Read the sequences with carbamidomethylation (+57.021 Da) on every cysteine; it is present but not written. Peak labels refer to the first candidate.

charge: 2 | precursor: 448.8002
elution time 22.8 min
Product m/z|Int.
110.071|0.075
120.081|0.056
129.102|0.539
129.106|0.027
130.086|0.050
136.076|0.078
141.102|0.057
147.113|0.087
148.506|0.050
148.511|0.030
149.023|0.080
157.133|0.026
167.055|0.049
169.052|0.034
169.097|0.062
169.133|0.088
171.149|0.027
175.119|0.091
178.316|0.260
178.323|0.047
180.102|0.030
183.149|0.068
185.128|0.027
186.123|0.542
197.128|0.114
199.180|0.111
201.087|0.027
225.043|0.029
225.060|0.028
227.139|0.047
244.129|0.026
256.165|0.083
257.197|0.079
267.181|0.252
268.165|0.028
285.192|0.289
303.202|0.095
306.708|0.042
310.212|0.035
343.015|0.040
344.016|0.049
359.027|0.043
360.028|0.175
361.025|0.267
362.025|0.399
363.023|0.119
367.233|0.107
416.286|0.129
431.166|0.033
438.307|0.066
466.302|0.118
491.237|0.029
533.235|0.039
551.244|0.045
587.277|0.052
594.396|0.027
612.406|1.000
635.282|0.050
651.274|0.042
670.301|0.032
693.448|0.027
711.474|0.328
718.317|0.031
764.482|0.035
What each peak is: y1-H2O+ at 129.102; y1-NH3+ at 130.086; y1+ at 147.113; b2-NH3+ at 169.097; int VP-CO at 169.133; b2+ at 186.123; int VP at 197.128; a3+ at 257.197; b3-H2O+ at 267.181; b3-NH3+ at 268.165; b3+ at 285.192; y3+ at 303.202; y6++ at 306.708; int PVL at 310.212; b8-NH3++ at 367.233; y4+ at 416.286; int PVLGV at 466.302; b6+ at 594.396; y6+ at 612.406; y7+ at 711.474
Best candidate: GKVPVLGVK - 0.99
Precursor error: +0.4 ppm
Share of listed intensity explained: 57%
Bonds covered: 5 of 8
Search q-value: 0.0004
Precursor neutral mass: 895.586 Da

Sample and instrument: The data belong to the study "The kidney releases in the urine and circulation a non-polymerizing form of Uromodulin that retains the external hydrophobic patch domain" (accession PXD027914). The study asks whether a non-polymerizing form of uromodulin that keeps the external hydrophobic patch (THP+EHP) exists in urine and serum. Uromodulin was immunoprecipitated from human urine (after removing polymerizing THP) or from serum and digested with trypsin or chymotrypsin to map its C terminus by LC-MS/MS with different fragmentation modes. Proteins were proteolysed with trypsin. Which fragmentation method? HCD.